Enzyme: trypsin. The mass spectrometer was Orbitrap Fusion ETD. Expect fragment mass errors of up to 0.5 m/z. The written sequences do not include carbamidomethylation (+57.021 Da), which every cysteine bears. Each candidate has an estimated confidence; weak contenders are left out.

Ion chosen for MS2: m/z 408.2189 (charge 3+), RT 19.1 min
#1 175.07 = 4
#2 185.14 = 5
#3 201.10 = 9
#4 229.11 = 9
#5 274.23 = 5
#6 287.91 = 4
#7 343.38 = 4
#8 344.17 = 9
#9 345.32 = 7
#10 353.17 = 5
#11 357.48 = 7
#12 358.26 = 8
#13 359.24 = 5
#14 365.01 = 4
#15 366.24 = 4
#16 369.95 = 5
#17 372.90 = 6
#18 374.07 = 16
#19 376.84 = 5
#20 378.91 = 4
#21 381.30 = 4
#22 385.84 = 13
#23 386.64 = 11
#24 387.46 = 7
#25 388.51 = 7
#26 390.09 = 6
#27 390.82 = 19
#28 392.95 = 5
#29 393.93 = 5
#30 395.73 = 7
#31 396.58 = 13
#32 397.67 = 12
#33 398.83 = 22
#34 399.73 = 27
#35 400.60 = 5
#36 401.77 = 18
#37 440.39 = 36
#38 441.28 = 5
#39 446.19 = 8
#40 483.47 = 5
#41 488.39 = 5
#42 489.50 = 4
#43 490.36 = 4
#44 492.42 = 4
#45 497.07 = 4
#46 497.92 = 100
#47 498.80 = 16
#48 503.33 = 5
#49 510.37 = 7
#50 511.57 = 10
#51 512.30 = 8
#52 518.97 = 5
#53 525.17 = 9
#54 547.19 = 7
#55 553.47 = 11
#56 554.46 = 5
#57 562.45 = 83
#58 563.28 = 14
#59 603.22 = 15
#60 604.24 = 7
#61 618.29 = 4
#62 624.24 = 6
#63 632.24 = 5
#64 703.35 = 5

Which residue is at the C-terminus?
The residue is lysine (K).

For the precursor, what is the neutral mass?
The value is 1221.635 Da, the product of (m/z − 1.00728) and 3.

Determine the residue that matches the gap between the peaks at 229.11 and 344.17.
They sit 115.06 apart, and that matches aspartate (D) (residue mass 115.03).

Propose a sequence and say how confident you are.
VEDNRVSLYK [0.95]

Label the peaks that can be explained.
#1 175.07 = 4 n/a
#2 185.14 = 5 n/a
#3 201.10 = 9 a2
#4 229.11 = 9 b2
#5 274.23 = 5 n/a
#6 287.91 = 4 n/a
#7 343.38 = 4 n/a
#8 344.17 = 9 b3
#9 345.32 = 7 n/a
#10 353.17 = 5 n/a
#11 357.48 = 7 n/a
#12 358.26 = 8 n/a
#13 359.24 = 5 n/a
#14 365.01 = 4 n/a
#15 366.24 = 4 n/a
#16 369.95 = 5 n/a
#17 372.90 = 6 n/a
#18 374.07 = 16 n/a
#19 376.84 = 5 n/a
#20 378.91 = 4 n/a
#21 381.30 = 4 n/a
#22 385.84 = 13 n/a
#23 386.64 = 11 n/a
#24 387.46 = 7 n/a
#25 388.51 = 7 n/a
#26 390.09 = 6 n/a
#27 390.82 = 19 n/a
#28 392.95 = 5 n/a
#29 393.93 = 5 n/a
#30 395.73 = 7 n/a
#31 396.58 = 13 n/a
#32 397.67 = 12 n/a
#33 398.83 = 22 n/a
#34 399.73 = 27 n/a
#35 400.60 = 5 n/a
#36 401.77 = 18 n/a
#37 440.39 = 36 y7++
#38 441.28 = 5 n/a
#39 446.19 = 8 n/a
#40 483.47 = 5 n/a
#41 488.39 = 5 n/a
#42 489.50 = 4 n/a
#43 490.36 = 4 n/a
#44 492.42 = 4 n/a
#45 497.07 = 4 n/a
#46 497.92 = 100 y8++
#47 498.80 = 16 n/a
#48 503.33 = 5 n/a
#49 510.37 = 7 y4
#50 511.57 = 10 n/a
#51 512.30 = 8 n/a
#52 518.97 = 5 n/a
#53 525.17 = 9 n/a
#54 547.19 = 7 n/a
#55 553.47 = 11 y9-H2O++
#56 554.46 = 5 n/a
#57 562.45 = 83 y9++
#58 563.28 = 14 n/a
#59 603.22 = 15 n/a
#60 604.24 = 7 n/a
#61 618.29 = 4 n/a
#62 624.24 = 6 n/a
#63 632.24 = 5 n/a
#64 703.35 = 5 n/a

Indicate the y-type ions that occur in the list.
y4, y7, y8 and y9.

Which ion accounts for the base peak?
What appears at m/z 497.92 is y8++, namely the last 8 residues (DNRVSLYK), charge 2+.

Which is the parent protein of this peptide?
Dimethylaniline monooxygenase [N-oxide-forming] 2 (Fmo2, Q8K2I3), residues 345 to 354.